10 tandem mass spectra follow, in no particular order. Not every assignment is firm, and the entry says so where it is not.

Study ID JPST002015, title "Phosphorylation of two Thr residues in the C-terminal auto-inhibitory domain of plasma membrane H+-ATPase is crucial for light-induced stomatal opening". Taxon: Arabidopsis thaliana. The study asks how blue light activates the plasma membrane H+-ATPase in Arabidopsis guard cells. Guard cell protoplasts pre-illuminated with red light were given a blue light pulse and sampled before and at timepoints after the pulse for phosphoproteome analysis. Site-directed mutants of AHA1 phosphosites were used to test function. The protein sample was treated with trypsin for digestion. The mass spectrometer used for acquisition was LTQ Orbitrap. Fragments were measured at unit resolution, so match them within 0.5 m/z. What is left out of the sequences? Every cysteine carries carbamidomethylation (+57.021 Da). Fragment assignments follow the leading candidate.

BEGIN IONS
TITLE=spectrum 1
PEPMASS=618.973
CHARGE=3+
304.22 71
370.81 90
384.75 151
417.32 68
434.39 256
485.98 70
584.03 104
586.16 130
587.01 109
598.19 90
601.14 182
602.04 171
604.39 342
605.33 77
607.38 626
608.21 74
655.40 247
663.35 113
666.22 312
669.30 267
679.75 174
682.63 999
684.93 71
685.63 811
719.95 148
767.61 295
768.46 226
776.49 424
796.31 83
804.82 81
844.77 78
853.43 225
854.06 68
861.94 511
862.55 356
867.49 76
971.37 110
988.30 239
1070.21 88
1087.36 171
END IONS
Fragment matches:
mz,ion
861.94,b16++
776.49,b14++
767.61,b14-H2O++
434.39,b8++
655.40,b6
988.30,y9
1087.36,y10
384.75,b7++
719.95,b13++
971.37,y9-NH3
796.31,b15-NH3++ or b15-H2O++
804.82,b15++
867.49,b8
304.22,y3
417.32,y4
Best hit: KNNINAIVNNNNDLGNN, 0.99
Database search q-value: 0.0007 | Measured neutral mass: 1853.897 Da

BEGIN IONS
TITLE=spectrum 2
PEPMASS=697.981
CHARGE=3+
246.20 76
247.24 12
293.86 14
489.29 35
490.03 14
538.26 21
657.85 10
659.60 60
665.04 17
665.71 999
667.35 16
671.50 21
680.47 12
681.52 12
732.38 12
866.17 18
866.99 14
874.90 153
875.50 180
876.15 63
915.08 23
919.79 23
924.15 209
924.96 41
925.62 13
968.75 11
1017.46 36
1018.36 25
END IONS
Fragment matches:
mz,ion
665.71,p-H3PO4+++
924.15,b15++
874.90,b15-H3PO4++
246.20,y2
1017.46,b9
489.29,y8-H3PO4++
1018.36,b9 iso1
915.08,b15-H2O++
538.26,y8++
Best hit: RPPGYAFLDFEDS[Phospho]RDAR, 0.90
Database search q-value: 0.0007 | Measured neutral mass: 2090.921 Da

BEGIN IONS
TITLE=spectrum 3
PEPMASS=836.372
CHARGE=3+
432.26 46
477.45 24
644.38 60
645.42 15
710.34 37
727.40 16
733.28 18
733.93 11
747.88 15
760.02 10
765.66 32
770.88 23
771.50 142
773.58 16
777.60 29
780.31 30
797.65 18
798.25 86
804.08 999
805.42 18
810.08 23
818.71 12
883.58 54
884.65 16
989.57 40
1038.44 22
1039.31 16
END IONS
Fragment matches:
mz,ion
804.08,p-H3PO4+++
644.38,y6
883.58,b16-H3PO4++
432.26,y4
989.57,b18-H3PO4++
770.88,y21-H3PO4+++
1038.44,b18++
727.40,y7-H3PO4
645.42,y6 iso1
Best hit: VLS[Phospho]PDRVDAFAMGDKT[Phospho]PDASVR, 0.90
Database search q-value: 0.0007 | Measured neutral mass: 2506.094 Da

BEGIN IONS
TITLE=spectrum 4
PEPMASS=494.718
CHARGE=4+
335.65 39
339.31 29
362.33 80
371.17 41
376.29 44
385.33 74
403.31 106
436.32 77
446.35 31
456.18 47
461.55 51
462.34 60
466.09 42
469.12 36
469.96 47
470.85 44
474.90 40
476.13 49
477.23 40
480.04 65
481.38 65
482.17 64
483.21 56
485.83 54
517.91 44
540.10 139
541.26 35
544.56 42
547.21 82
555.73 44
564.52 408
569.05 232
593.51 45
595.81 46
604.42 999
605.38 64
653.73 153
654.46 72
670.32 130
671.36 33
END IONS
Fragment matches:
mz,ion
604.42,y9++
653.73,y10++
670.32,b6
403.31,y9+++
547.21,y8++
671.36,b6 iso1
339.31,b3
Best hit: KPISDEVNDSDEEY[Phospho]KK, 0.55; else KPISDEVNDS[Phospho]DEEYKK, 0.35
The site of the modification is ambiguous.
Measured neutral mass: 1974.843 Da

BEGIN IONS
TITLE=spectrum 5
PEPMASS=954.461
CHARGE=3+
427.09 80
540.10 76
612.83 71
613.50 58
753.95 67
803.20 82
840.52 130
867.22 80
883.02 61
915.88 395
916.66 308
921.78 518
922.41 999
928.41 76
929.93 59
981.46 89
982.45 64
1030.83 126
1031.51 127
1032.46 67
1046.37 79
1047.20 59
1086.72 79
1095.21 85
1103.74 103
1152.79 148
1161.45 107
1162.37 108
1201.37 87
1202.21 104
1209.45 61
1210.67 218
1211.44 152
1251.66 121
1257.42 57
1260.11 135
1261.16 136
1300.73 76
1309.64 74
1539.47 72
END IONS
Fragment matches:
mz,ion
921.78,p-H3PO4+++
915.88,y16++
1210.67,b21++ or y22-H3PO4++
1152.79,y20++
1260.11,b22++ or y22++
840.52,b22+++ or y22+++
1031.51,b9
1030.83,y18++
1161.45,b21-H3PO4++
1103.74,y20-H3PO4++
981.46,y18-H3PO4++
1095.21,y19++
803.20,y14++
867.22,y16-H3PO4++ or y15++
427.09,b4-H2O
1046.37,y19-H3PO4++
1300.73,b23-H2O++
928.41,y8
1032.46,b9 iso1
1209.45,y21++
1257.42,b11
Best hit: [Acetyl]-ATETLDEKTPEVNS[Phospho]PAKEEIDVVPK, 0.99
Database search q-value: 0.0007 | Measured neutral mass: 2860.361 Da

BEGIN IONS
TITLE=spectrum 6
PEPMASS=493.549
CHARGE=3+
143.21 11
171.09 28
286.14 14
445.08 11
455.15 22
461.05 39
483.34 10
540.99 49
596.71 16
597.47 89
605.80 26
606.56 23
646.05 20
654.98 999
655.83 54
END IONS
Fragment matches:
mz,ion
654.98,y11++
597.47,y10++
540.99,y9++
461.05,p-H3PO4+++
171.09,b2
605.80,y11-H3PO4++
286.14,b3
Best hit: GLDIDTAGHHYT[Phospho]V, 0.45; else GLDIDT[Phospho]AGHHYTV, 0.30; else GLDIDTAGHHY[Phospho]TV, 0.10
The site of the modification is ambiguous.
Measured neutral mass: 1477.625 Da

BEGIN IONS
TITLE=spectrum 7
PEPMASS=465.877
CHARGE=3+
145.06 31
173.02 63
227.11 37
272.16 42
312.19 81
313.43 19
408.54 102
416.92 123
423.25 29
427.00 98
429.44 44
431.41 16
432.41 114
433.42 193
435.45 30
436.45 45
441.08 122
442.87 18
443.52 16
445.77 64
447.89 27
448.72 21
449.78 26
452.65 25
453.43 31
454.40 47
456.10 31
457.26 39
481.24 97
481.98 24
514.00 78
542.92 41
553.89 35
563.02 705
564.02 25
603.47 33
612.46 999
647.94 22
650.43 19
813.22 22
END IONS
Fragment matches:
mz,ion
612.46,y10++
563.02,y9++
433.42,p-H3PO4+++
432.41,y8-H3PO4++ or y11+++
408.54,y10+++
427.00,y3
481.24,y8++
312.19,y2
514.00,y9-H3PO4++
173.02,b2
272.16,b3
542.92,b10++
145.06,a2
452.65,y7++
647.94,y11++
Best hit: TAVYGGRS[Phospho]PDHR, 0.98
Measured neutral mass: 1394.609 Da

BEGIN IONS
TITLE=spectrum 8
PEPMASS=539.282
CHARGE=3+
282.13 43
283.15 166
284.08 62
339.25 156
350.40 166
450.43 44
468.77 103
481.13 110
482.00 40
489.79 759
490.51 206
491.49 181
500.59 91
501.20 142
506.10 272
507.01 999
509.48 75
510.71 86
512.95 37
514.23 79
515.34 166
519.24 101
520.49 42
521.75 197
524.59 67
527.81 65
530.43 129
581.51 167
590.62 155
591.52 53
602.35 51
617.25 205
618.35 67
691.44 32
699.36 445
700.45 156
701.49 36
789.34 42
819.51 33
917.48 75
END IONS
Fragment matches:
mz,ion
507.01,p-H3PO4+++
699.36,y7
617.25,b5-H2O
581.51,y12-H2O++
350.40,y7++
515.34,y5
339.25,b3-H3PO4 or b9+++
700.45,y7 iso1
590.62,y12++
917.48,b8
602.35,y6
450.43,b8-H2O++
789.34,b7
819.51,b8-H3PO4
691.44,b7-H3PO4
Best hit: RIS[Phospho]PTPGKPSGPVSR, 0.95
Measured neutral mass: 1614.824 Da

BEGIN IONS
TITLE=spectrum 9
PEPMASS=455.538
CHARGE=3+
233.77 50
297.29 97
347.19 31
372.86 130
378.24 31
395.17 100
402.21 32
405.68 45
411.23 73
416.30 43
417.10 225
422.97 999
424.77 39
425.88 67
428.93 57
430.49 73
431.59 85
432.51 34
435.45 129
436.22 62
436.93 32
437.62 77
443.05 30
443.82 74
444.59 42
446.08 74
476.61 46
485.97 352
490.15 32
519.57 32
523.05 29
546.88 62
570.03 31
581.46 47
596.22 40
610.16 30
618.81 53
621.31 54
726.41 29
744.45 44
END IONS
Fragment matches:
mz,ion
422.97,p-H3PO4+++
485.97,y7++
372.86,y5++
395.17,b3
297.29,b3-H3PO4
621.31,b5
581.46,y4
744.45,y5
Best hit: ARS[Phospho]PEYDRYK, 0.99
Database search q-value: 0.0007 | Measured neutral mass: 1363.592 Da

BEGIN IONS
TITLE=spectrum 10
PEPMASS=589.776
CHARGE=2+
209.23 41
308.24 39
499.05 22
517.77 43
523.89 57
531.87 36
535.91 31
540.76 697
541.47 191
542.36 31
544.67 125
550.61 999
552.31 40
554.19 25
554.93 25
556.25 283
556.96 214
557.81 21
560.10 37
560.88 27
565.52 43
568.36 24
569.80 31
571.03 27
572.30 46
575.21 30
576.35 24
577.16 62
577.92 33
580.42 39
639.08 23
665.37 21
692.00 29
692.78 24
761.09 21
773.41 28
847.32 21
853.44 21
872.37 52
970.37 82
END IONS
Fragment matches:
mz,ion
540.76,p-H3PO4++
970.37,y8
209.23,b2
552.31,b5
308.24,b3
773.41,y7-H3PO4
665.37,b6
853.44,y7-H2O
Best hit: AHVEDITVS[Phospho]K, 0.50; else AHVEDIT[Phospho]VSK, 0.45
The site of the modification is ambiguous.
Measured neutral mass: 1177.537 Da